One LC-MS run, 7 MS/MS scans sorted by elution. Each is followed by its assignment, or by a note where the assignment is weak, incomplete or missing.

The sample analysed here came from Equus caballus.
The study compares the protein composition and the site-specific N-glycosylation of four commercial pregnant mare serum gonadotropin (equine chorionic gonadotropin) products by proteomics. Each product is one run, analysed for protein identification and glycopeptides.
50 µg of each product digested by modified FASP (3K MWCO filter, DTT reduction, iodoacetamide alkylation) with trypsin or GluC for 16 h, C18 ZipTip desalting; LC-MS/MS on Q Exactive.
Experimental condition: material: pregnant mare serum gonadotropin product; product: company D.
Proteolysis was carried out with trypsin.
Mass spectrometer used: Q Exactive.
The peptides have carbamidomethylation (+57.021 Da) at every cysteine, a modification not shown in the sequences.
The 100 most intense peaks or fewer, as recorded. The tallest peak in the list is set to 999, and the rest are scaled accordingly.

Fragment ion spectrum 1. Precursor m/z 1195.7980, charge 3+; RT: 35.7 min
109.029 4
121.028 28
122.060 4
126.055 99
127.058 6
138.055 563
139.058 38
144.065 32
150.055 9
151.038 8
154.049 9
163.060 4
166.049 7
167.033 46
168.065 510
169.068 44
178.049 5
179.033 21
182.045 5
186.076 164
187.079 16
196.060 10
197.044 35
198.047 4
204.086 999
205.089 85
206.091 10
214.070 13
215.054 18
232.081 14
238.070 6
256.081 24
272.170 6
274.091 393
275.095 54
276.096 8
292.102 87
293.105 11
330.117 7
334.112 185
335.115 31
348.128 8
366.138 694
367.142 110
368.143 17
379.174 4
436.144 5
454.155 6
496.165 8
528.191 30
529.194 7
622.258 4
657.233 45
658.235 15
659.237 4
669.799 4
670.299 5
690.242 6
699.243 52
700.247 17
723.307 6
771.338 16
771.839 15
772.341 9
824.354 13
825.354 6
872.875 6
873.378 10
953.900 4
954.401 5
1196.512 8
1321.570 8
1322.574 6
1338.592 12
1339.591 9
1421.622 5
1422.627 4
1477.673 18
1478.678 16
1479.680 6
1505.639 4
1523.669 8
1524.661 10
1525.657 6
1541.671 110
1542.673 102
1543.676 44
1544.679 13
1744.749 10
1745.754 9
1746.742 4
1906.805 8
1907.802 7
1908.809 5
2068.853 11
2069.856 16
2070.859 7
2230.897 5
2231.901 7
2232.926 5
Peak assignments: none
First choice: none found

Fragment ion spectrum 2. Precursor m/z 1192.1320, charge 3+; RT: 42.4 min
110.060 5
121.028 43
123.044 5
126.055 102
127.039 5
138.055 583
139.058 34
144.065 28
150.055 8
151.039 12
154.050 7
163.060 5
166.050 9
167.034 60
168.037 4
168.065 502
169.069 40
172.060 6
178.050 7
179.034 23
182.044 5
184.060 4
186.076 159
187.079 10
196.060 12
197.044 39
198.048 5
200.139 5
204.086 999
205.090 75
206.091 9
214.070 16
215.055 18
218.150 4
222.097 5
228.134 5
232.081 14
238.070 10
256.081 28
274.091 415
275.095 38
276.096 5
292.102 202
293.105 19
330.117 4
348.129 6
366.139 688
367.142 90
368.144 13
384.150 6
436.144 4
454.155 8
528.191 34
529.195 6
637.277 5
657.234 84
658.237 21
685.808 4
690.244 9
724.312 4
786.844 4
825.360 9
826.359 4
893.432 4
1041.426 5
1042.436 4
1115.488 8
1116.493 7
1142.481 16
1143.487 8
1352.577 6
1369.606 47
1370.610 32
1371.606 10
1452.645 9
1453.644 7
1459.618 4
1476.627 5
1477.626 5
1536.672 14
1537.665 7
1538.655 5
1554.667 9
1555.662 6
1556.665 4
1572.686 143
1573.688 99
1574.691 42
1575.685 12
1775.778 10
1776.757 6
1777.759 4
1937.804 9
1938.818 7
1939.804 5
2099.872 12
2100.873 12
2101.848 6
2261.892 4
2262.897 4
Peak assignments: none
First choice: not identified

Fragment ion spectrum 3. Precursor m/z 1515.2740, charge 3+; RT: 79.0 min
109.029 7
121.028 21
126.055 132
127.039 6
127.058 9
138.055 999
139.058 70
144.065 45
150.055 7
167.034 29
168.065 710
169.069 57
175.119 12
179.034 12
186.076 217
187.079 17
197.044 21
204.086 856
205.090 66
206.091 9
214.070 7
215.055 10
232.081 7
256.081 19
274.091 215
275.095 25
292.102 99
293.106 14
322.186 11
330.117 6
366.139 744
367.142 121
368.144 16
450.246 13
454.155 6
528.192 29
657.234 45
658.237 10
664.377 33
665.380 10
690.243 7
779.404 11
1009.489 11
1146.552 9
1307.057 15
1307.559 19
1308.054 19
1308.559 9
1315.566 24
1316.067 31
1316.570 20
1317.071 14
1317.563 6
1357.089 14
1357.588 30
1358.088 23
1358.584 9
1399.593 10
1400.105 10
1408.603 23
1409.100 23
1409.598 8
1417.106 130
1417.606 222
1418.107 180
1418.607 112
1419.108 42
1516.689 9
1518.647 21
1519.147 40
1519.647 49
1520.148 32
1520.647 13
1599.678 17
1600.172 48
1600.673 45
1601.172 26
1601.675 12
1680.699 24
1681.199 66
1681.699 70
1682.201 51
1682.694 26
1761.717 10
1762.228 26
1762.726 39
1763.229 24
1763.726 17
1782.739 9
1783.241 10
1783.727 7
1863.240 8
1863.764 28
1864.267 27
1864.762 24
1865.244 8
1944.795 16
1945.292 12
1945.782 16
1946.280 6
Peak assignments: oxonium HexNAc fragment (138.055), oxonium HexNAc (204.086), oxonium HexHexNAc (366.139), oxonium HexNAc-2H2O (168.065), Y1++ iso1 (1417.606), oxonium HexNAc-H2O (186.076), oxonium NeuAc-H2O (274.091), Y1++ iso2 (1418.107), Y1++ (1417.106), oxonium HexHexNAc iso1 (367.142), Y1++ iso3 (1418.607), oxonium NeuAc (292.102), Y4++ iso2 (1681.699), oxonium HexNAc fragment iso1 (139.058), Y4++ iso1 (1681.199), oxonium HexNAc iso1 (205.090), oxonium HexNAc-2H2O iso1 (169.069), Y4++ iso3 (1682.201), Y2++ iso2 (1519.647), Y3++ iso1 (1600.172), oxonium HexHexNAcNeuAc (657.234), oxonium HexNAc fragment (144.065), Y3++ iso2 (1600.673), Y2++ iso1 (1519.147), y5 (664.377), Y2++ iso3 (1520.148), Y0++ iso1 (1316.067), oxonium Hex2HexNAc (528.192), Y3++ iso3 (1601.172), oxonium NeuAc-H2O iso1 (275.095), Y4++ (1680.699), Y0++ (1315.566), Y2++ (1518.647), Y0++ iso2 (1316.570), Y3++ (1599.678), oxonium HexNAc-H2O iso1 (187.079), oxonium HexHexNAc iso2 (368.144), Y0++ iso3 (1317.071), oxonium NeuAc iso1 (293.106), y3 (450.246), y1 (175.119), y6 (779.404), y8 (1009.489), y2 (322.186), oxonium HexHexNAcNeuAc iso1 (658.237), y5 iso1 (665.380), oxonium HexNAc iso2 (206.091)
First choice: TYQASYFYCDAN(HexNAc4Hex5NeuAc1)HTEDTIQFR
Estimated confidence: highly likely, 90%

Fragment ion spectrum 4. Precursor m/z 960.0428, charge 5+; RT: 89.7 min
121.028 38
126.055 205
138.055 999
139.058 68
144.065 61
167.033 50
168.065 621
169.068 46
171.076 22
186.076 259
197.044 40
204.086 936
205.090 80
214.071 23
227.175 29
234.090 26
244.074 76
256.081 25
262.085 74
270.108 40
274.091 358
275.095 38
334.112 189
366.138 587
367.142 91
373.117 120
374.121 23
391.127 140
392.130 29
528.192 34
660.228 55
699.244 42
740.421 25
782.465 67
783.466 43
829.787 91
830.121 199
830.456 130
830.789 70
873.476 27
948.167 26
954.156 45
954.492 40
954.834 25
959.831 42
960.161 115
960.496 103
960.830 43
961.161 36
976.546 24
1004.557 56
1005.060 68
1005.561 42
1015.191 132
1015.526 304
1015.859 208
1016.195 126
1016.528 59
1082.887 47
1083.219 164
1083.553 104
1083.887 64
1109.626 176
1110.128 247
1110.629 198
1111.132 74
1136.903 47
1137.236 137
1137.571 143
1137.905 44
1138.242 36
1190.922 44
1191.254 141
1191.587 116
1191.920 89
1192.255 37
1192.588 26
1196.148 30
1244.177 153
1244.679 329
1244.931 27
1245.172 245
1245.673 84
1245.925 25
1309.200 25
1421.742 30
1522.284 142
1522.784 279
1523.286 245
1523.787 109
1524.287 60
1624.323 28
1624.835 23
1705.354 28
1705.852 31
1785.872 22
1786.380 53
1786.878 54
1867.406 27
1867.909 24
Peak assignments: none
First choice: no reliable match

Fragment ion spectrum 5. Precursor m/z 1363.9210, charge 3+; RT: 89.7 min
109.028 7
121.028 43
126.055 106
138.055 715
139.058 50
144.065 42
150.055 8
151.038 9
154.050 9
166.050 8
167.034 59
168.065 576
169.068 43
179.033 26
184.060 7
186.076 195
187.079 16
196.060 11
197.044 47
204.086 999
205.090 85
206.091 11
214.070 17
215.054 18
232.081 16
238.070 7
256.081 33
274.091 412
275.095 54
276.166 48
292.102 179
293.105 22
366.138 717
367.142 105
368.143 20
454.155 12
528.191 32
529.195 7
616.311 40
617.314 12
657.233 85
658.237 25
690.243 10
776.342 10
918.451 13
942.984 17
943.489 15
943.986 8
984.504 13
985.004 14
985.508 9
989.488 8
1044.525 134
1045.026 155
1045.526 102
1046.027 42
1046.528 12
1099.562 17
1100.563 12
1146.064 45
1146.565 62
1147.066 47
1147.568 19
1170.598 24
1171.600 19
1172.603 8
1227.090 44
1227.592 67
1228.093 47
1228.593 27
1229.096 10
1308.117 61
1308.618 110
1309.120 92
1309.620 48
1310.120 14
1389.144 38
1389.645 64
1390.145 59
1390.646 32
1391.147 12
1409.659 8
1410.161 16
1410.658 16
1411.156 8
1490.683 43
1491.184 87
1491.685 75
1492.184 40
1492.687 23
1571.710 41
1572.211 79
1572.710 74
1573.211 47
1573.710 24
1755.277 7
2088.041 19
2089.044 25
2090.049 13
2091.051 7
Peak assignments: oxonium HexNAc (204.086), oxonium HexHexNAc (366.138), oxonium HexNAc fragment (138.055), oxonium HexNAc-2H2O (168.065), oxonium NeuAc-H2O (274.091), oxonium HexNAc-H2O (186.076), oxonium NeuAc (292.102), Y1++ iso1 (1045.026), Y1++ (1044.525), Y4++ iso1 (1308.618), oxonium HexHexNAc iso1 (367.142), Y1++ iso2 (1045.526), Y4++ iso2 (1309.120), oxonium HexNAc iso1 (205.090), oxonium HexHexNAcNeuAc (657.233), Y3++ iso1 (1227.592), Y5++ iso1 (1389.645), Y2++ iso1 (1146.565), Y4++ (1308.117), Y5++ iso2 (1390.145), oxonium NeuAc-H2O iso1 (275.095), oxonium HexNAc fragment iso1 (139.058), y2 (276.166), Y4++ iso3 (1309.620), Y3++ iso2 (1228.093), Y2++ iso2 (1147.066), Y2++ (1146.064), Y3++ (1227.090), oxonium HexNAc-2H2O iso1 (169.068), Y1++ iso3 (1046.027), oxonium HexNAc fragment (144.065), b5 (616.311), Y5++ (1389.144), oxonium Hex2HexNAc (528.191), Y5++ iso3 (1390.646), Y3++ iso3 (1228.593), oxonium HexHexNAcNeuAc iso1 (658.237), Y1 iso1 (2089.044), b10 (1170.598), oxonium NeuAc iso1 (293.105), oxonium HexHexNAc iso2 (368.143), b10 iso1 (1171.600), Y1 (2088.041), Y2++ iso3 (1147.568), b9 (1099.562), Y0++ (942.984), oxonium HexNAc-H2O iso1 (187.079), Y0++ iso1 (943.489), Y1 iso2 (2090.049), b5 iso1 (617.314), b9 iso1 (1100.563), oxonium HexNAc iso2 (206.091), b6 (776.342), b10 iso2 (1172.603), Y0++ iso2 (943.986), oxonium Hex2HexNAc iso1 (529.195), Y1 iso3 (2091.051)
First choice: KVCLDCPLLAPLN(HexNAc4Hex5NeuAc2)DTR
Estimated confidence: highly likely, 90%

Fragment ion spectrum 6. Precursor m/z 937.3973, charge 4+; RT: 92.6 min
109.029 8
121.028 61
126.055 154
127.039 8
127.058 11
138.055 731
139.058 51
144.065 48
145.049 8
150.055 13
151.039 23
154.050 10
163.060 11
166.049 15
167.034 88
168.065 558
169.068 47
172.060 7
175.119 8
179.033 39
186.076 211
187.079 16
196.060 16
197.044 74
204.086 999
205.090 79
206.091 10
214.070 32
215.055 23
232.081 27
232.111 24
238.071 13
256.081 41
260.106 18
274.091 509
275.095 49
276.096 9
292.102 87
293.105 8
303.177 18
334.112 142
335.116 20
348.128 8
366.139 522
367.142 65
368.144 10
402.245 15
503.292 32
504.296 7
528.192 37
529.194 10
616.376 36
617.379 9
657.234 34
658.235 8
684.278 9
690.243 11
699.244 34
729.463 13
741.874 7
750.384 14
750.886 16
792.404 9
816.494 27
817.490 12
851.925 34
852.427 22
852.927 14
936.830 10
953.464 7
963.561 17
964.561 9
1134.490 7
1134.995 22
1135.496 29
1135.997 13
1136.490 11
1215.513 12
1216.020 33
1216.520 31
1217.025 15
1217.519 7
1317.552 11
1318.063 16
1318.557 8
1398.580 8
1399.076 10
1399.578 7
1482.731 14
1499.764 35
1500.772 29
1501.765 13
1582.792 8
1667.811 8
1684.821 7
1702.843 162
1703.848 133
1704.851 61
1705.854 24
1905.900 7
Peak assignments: oxonium HexNAc (204.086), oxonium HexNAc fragment (138.055), oxonium HexNAc-2H2O (168.065), oxonium HexHexNAc (366.139), oxonium NeuAc-H2O (274.091), oxonium HexNAc-H2O (186.076), Y1 (1702.843), Y1 iso1 (1703.848), oxonium NeuAc (292.102), oxonium HexNAc iso1 (205.090), oxonium HexHexNAc iso1 (367.142), Y1 iso2 (1704.851), oxonium HexNAc fragment iso1 (139.058), oxonium NeuAc-H2O iso1 (275.095), oxonium HexNAc fragment (144.065), oxonium HexNAc-2H2O iso1 (169.068), oxonium Hex2HexNAc (528.192), y5 (616.376), Y0 (1499.764), oxonium HexHexNAcNeuAc (657.234), Y1++ (851.925), y4 (503.292), Y0 iso1 (1500.772), y7 (816.494), a2 (232.111), Y1 iso3 (1705.854), Y1++ iso1 (852.427), b2 (260.106), y2 (303.177), y8 (963.561), oxonium HexNAc-H2O iso1 (187.079), Y0++ iso1 (750.886), y3 (402.245), Y0++ (750.384), Y1++ iso2 (852.927), Y0 iso2 (1501.765), y6 (729.463), y7 iso1 (817.490), oxonium HexHexNAc iso2 (368.144), oxonium Hex2HexNAc iso1 (529.194), oxonium HexNAc iso2 (206.091), oxonium NeuAc-H2O iso2 (276.096), y5 iso1 (617.379), y8 iso1 (964.561), oxonium NeuAc iso1 (293.105), oxonium HexHexNAcNeuAc iso1 (658.235), y4 iso1 (504.296)
First choice: CVYN(HexNAc5Hex4NeuAc2)FSILTVQR at M+1
Estimated confidence: highly likely, 90%

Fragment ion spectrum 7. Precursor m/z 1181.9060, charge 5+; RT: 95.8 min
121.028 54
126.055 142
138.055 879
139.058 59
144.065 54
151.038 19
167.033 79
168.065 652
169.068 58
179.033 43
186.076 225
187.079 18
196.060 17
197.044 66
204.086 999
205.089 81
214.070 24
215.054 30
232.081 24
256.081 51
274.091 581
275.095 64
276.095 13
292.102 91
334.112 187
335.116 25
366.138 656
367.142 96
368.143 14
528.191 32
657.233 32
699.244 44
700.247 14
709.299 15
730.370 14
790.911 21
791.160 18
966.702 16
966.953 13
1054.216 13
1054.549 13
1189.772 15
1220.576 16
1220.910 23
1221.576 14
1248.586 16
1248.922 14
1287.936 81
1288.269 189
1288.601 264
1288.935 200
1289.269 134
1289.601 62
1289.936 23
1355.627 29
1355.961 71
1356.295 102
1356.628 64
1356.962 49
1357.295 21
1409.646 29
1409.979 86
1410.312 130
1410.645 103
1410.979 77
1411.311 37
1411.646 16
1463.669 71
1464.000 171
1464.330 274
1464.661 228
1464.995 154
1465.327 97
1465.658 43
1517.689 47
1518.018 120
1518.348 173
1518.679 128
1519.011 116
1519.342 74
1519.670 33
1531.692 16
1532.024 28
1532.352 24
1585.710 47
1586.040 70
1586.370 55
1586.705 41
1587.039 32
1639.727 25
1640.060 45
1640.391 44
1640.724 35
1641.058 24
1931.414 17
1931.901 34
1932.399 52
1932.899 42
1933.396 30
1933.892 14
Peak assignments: none
First choice: not identified